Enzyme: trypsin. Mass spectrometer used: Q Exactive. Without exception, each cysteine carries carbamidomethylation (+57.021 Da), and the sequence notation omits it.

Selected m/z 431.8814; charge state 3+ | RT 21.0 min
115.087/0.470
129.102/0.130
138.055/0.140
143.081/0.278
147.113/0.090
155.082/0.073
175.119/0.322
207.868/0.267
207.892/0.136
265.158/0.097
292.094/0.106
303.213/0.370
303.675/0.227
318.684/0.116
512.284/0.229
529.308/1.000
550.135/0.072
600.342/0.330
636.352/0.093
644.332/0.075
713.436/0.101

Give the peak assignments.
115.09 -> a2 | 143.08 -> b2 | 175.12 -> y1 | 265.16 -> y4^2 | 292.09 -> int M[+15.9949]SG | 303.21 -> y2 | 512.28 -> y4-NH3 | 529.31 -> y4 | 600.34 -> y5 | 713.44 -> y6

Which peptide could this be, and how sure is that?
- AAM[+15.9949]SGM[+15.9949]LAPEKR (firm)

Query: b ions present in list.
b2.

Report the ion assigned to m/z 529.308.
The annotation at m/z 529.308 is y4, which stands for the last 4 residues (PEKR), charge 1+.

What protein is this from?
Translation initiation factor IF-2 (infB, A0A0J5XBC1, Burkholderia cepacia), residues 870 to 881 (shared; other genes: 1).